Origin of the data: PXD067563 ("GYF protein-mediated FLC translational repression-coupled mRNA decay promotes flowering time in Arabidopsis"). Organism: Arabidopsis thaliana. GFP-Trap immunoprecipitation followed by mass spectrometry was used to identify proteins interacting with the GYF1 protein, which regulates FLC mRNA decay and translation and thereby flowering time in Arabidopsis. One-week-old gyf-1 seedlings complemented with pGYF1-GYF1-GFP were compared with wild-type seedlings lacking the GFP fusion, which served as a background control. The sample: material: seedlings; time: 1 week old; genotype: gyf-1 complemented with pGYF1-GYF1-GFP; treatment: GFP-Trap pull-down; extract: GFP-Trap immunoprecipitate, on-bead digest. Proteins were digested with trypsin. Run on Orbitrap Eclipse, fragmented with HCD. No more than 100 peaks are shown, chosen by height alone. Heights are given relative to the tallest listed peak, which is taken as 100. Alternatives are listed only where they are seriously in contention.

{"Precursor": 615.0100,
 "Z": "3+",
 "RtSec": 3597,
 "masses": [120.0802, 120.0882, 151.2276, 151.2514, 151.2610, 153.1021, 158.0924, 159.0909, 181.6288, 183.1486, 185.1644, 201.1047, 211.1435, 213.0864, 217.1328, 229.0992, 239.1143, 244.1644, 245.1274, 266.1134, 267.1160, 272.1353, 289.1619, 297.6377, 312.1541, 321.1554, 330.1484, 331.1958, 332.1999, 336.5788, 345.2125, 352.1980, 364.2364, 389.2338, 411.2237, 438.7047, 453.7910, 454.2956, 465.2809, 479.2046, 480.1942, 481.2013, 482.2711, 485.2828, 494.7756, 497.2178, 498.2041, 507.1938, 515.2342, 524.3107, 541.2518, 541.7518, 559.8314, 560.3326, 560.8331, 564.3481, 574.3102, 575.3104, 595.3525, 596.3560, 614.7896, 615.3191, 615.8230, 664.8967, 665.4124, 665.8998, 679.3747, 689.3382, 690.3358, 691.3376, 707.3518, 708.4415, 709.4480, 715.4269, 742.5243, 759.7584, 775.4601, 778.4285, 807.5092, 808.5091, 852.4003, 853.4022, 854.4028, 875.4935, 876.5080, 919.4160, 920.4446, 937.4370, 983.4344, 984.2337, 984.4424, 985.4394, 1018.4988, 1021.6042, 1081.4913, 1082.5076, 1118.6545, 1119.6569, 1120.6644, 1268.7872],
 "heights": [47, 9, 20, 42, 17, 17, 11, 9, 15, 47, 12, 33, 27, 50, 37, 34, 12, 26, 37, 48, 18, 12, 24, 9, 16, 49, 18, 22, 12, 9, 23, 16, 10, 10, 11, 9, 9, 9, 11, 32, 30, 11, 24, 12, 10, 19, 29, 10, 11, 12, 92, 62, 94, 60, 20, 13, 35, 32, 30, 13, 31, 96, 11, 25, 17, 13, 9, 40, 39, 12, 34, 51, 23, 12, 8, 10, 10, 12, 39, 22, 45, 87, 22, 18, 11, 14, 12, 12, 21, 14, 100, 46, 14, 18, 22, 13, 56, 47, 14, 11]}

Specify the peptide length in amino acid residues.
Residue count: 17.

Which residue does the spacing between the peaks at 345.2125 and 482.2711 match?
Peak-to-peak difference 137.0586; matches histidine (H), residue mass 137.0589.

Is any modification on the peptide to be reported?
None to report.

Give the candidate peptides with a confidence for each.
QGPMTPLPDVVIIHTPK - 99%

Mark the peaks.
ion	m/z
y10++	559.83
y10++ M+1	560.33
y10	1118.65
y6	708.44
b3-NH3	266.11
y10 M+1	1119.66
y7	807.51
b7-H2O	707.35
y5	595.35
b5-NH3	498.20
y2	244.16
y12++	664.90
y4	482.27
y6 M+1	709.45
y3	345.21
y7 M+1	808.51
y10++ M+2	560.83
b5-H2O	497.22
b3-NH3 M+1	267.12
y9	1021.60
int(PMT)	330.15
int(IHT)	352.20
int(PDV)	312.15
b10-H2O	1018.50
b9-H2O	919.42
y10 M+2	1120.66
y5 M+1	596.36
b9	937.44
int(PDVVI)	524.31
y13++	715.43
int(IIHT)	465.28
int(PDVV)	411.22
b5	515.23
a2	158.09
int(IIH)	364.24
y8++	453.79
y8++ M+1	454.30
Another precursor seems to contribute: FPMYDWVGGR/2 at m/z 614.28, with b2 245.13, y3 289.16, y5 574.31, y6 689.34, y7 852.40, y8 983.43